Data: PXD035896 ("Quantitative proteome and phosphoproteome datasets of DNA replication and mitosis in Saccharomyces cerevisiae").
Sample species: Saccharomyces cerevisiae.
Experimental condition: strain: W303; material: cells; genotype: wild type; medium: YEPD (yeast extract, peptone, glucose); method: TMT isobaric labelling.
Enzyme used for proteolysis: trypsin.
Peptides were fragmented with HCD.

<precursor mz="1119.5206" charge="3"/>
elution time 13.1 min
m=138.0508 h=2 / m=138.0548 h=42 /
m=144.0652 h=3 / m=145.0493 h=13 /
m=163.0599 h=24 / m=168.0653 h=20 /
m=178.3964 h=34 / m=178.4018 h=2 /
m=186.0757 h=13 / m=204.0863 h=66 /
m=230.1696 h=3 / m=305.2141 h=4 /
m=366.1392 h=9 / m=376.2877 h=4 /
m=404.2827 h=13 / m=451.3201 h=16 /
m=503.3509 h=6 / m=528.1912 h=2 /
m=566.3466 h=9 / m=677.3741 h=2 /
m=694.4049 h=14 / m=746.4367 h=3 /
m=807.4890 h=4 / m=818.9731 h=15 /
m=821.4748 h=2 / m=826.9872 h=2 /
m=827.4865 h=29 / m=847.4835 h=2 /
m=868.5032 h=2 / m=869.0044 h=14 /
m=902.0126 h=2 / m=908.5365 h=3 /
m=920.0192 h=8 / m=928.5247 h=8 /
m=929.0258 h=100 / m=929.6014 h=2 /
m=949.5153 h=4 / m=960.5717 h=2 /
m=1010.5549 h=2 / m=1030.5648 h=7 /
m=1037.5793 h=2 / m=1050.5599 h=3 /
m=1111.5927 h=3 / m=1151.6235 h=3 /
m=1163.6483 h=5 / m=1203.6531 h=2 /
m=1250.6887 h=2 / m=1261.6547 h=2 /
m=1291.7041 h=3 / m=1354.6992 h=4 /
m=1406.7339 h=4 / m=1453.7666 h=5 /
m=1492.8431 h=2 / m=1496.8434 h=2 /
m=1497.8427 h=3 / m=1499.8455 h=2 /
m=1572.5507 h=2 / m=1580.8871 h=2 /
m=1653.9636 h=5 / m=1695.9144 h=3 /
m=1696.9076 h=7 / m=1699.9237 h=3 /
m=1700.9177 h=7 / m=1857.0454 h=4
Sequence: [TMTpro]-VVN[Glycan:HexNAc2Hex8]ETIQDK[TMTpro]
Certainty: strong
Formula: C124[13C]14H232N16[15N]4O73
Intensity explained: 66%
From protein: Protein YGP1 (YGP1, P38616)
Position in protein: 116-124
Explained peaks: {"y1+": 451.3201, "y2+": 566.3466, "y3+": 694.4049, "y4+": 807.4890, "y5+": 908.5365, "y6+": 1037.5793, "y7+": 1151.6235, "y8+": 1250.6887, "b1+": 404.2827, "b2+": 503.3509, "b4+": 746.4367, "b5+": 847.4835, "b6+": 960.5717, "b8+": 1203.6531, "y3-NH3+": 677.3741, "a1+": 376.2877, "HexNAc fragment": 138.0548, "HexNAc fragment": 144.0652, "HexNAc-2H2O": 168.0653, "HexNAc-H2O": 186.0757, "HexNAc": 204.0863, "HexHexNAc": 366.1392, "Hex2HexNAc": 528.1912, "Y0++": 827.4865, "Y1++": 929.0258, "Y2++": 1030.5648, "Y3++": 1111.5927, "Y0+": 1653.9636, "Y1+": 1857.0454, "cleaved tag": 305.2141}